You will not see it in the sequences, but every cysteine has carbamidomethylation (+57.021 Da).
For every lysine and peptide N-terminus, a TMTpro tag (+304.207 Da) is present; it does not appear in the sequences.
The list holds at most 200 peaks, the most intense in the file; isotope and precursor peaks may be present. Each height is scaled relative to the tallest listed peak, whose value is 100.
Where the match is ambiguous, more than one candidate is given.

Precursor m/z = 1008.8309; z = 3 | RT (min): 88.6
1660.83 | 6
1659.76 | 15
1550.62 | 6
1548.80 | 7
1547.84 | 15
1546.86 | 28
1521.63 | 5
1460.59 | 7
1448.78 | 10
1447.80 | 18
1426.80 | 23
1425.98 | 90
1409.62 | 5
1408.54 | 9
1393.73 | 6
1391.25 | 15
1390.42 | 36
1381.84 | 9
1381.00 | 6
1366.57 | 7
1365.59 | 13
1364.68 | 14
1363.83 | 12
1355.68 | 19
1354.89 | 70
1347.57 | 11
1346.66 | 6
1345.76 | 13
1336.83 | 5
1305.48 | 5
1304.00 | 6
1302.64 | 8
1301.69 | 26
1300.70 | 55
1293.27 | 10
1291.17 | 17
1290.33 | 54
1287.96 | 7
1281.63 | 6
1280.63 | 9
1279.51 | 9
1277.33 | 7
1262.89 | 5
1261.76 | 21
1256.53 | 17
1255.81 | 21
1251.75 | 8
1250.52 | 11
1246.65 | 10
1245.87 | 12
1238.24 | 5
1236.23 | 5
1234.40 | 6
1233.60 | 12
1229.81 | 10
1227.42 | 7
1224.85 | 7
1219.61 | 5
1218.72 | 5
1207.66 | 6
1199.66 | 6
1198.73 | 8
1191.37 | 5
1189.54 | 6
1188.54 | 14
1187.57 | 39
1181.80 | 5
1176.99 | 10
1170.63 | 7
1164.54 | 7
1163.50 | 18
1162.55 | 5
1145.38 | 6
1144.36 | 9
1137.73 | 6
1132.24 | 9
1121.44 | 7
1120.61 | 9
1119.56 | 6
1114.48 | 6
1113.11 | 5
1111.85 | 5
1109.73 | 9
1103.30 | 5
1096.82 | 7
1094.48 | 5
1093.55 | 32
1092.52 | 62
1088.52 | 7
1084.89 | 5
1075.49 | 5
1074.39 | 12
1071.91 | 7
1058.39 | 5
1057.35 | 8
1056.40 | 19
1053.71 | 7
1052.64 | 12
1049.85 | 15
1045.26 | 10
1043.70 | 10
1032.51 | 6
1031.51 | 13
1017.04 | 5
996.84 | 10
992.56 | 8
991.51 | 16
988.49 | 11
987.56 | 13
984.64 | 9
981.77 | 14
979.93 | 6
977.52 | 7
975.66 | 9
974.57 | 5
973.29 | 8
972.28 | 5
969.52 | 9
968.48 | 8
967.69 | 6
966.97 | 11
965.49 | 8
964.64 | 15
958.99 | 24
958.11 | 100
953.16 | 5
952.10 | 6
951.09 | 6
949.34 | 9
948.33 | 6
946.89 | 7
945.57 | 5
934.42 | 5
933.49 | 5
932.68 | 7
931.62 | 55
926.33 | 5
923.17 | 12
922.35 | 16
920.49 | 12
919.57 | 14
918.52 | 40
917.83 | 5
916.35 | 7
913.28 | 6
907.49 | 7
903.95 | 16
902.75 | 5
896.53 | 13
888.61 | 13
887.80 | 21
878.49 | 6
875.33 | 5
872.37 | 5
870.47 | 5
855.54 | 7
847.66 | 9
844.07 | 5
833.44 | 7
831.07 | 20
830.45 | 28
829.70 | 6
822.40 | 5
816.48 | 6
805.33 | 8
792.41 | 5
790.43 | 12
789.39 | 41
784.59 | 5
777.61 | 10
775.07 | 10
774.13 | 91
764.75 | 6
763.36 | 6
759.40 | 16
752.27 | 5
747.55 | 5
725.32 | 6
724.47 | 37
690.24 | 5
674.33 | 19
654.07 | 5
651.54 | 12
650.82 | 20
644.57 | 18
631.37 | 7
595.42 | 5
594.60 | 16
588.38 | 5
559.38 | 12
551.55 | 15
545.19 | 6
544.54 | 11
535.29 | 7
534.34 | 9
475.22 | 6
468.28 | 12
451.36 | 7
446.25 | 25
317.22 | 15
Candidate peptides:
* YYQGSQGVIFVLDSASSEDDLEAAR (very strong)
PTMs: only the fixed ones
Elemental formula: C126[13C]7H203N31[15N]2O47
Monoisotopic mass: 3023.4685 Da
Intensity explained: 45%
Bonds covered: 22 of 24
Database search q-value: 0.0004
Taxon: Homo sapiens
Precursor neutral mass: 3023.471 Da
Order not fixed by the main ion series: S5-Q6
Annotated peaks:
317.22,y3
446.25,y4
468.28,b1
559.38,y5
631.37,b2
674.33,y6
724.47,b10 2+
759.40,b3
774.13,b11 2+
789.39,y7
790.43,y7 isotope
816.48,b4
830.45,b12 2+
918.52,y8
931.62,b14 2+
958.11,b15-H2O 2+
966.97,b15 2+
1031.51,b6
1032.51,b6 isotope
1088.52,b7
1092.52,y10
1093.55,y10 isotope
1109.73,b18-H2O 2+
1163.50,y11
1164.54,y11 isotope
1170.63,b8-NH3
1187.57,b8
1188.54,b8 isotope
1233.60,b20 2+
1250.52,y12
1290.33,b21 2+
1300.70,b9
1301.69,b9 isotope
1354.89,b22 2+
1390.42,b23 2+
1425.98,b24 2+
1447.80,b10
1448.78,b10 isotope
1546.86,b11
1547.84,b11 isotope

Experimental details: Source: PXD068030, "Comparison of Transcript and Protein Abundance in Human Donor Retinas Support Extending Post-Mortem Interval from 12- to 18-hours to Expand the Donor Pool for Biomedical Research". The specimen is from Homo sapiens. Sample details: material: retina (macular punch inferior to fovea); mixed in multiplex: post-mortem interval 12 h and 18 h, 7 donors; fraction: high pH fraction 22% acetonitrile. The protease here was trypsin. Spectra were recorded on Orbitrap Eclipse using CID fragmentation. MS2 resolution: low (0.5 m/z tolerance).